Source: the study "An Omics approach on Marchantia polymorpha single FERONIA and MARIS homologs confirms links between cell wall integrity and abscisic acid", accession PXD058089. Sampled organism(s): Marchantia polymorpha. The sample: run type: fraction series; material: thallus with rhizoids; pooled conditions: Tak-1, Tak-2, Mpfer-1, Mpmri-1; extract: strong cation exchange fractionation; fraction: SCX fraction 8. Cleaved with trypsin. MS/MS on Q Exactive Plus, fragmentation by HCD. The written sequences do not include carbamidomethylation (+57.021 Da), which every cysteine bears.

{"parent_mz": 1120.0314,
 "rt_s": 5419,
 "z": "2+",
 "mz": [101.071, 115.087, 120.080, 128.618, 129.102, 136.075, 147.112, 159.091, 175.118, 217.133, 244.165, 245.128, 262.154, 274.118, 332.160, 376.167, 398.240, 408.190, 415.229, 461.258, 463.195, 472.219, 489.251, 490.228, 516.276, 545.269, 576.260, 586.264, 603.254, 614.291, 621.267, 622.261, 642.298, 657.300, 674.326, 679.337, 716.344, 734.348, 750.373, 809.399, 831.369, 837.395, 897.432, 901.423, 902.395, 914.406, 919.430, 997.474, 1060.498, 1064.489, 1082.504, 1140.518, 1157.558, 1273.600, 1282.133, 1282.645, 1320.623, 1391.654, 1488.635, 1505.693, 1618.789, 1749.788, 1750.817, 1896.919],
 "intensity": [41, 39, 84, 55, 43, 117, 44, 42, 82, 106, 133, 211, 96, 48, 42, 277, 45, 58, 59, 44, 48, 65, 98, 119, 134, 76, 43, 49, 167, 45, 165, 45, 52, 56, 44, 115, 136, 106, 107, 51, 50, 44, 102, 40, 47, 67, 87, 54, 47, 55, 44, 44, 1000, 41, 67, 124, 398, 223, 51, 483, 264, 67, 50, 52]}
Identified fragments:
* 120.080 = immonium F
* 129.102 = y1-H2O+
* 136.075 = immonium Y
* 147.112 = y1+
* 217.133 = int(PF-CO)
* 244.165 = y2+
* 245.128 = int(PF)
* 332.160 = int(SPF)
* 376.167 = int(PFM)
* 408.190 = int(PYF)
* 415.229 = y4+
* 472.219 = b5-H2O+
* 489.251 = int(PFMI)
* 490.228 = b5+
* 516.276 = y5+
* 603.254 = b6-H2O+
* 621.267 = b6+
* 674.326 = int(PFMINA)
* 679.337 = y6+
* 716.344 = b7-H2O+
* 734.348 = b7+
* 750.373 = y7+
* 831.369 = b8-NH3+
* 897.432 = y8+
* 901.423 = b9-H2O+
* 902.395 = b9-NH3+
* 919.430 = b9+
* 997.474 = y17++
* 1060.498 = y9+
* 1064.489 = b10-H2O+
* 1082.504 = b10+
* 1140.518 = y10-NH3+
* 1157.558 = y10+
* 1320.623 = y11+
* 1391.654 = y12+
* 1505.693 = y13+
* 1618.789 = y14+
* 1896.919 = y16+
First choice: TGSPFMINAYPYFAYTGNPK
Estimated confidence: 99%
Mods: none
Formula: C106H147N23O29S
Share of listed intensity explained: 79%
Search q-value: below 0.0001
Measured neutral mass: 2238.048 Da
Residues whose order the peaks leave open: T1-S3, G17-N18